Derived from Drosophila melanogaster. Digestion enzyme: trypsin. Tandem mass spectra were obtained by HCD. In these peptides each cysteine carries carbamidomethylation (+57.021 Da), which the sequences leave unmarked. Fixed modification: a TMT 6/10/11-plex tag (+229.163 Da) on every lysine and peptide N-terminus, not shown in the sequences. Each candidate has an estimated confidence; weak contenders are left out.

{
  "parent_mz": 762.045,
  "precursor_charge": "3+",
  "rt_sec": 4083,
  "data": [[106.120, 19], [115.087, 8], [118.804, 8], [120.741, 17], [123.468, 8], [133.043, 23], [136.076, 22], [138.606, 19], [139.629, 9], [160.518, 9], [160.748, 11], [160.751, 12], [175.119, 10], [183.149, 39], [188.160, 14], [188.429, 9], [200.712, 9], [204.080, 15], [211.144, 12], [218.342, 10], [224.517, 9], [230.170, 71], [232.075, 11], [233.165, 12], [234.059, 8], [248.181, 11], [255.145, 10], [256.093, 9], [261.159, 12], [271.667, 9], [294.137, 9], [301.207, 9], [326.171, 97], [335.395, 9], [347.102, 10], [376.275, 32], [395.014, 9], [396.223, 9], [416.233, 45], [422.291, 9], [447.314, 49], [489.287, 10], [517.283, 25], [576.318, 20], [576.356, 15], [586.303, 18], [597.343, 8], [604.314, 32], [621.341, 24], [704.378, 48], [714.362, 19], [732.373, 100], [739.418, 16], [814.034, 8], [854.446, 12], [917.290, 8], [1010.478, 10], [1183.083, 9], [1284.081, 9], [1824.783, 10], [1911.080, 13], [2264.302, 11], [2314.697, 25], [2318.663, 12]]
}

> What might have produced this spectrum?
ADTSQPLDACAADYEAK - 99%

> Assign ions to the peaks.
133.043 → Imm-C(cam)
136.076 → Imm-Y
230.170 → tag ion
301.207 → b1
326.171 → internal-PLD
347.102 → internal-DAC
376.275 → y1
416.233 → b2
447.314 → y2
489.287 → a3
517.283 → b3
576.318 → a4
576.356 → y3
586.303 → b4-H2O
604.314 → b4
704.378 → a5
714.362 → b5-H2O
732.373 → b5
739.418 → y4
854.446 → y5

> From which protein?
Probable 6-phosphogluconolactonase (Pgls, Q9VZ64), residues 109 to 125.

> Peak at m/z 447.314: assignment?
m/z 447.314 is identified as y2, representing the last 2 residues (AK), charge 1+.

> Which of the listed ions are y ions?
y1, y2, y3, y4 and y5.